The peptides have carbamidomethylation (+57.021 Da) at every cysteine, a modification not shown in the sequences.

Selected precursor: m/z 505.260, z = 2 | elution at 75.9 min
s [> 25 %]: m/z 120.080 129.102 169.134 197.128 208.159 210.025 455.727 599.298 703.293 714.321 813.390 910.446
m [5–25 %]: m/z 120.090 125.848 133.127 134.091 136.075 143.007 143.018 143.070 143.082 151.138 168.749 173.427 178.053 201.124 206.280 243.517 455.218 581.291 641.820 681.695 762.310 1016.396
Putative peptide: VPVDEFDGK[Label:2H(4)]
Conf.: secure, 99%
Modifications: a SILAC label on K9; Chemical formula: C45H64[2H]4N10O16; Bonds covered: 6 of 8; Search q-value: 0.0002; From protein: ATP-dependent RNA helicase DDX1 (DDX1, Q92499); Protein's organism: Homo sapiens; Neutral mass: 1008.505 Da; Residues whose order the peaks leave open: E5-D7
Assigned peaks:
120.080  imm. F
133.127  y1-H2O
151.138  y1
169.134  a2
197.128  b2
208.159  y2
455.727  y8^2
581.291  y5-H2O
599.298  y5
703.293  internal-PVDEFD
714.321  y6
813.390  y7
910.446  y8

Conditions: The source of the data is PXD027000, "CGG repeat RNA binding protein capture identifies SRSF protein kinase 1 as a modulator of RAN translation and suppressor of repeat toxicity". organism=Homo sapiens. Experimental condition: strain: HEK293T; material: cells; extract: FLAG pull-down of PP7-tagged RNA. Enzyme: trypsin. Mass spectrometer Orbitrap Fusion, fragmentation HCD.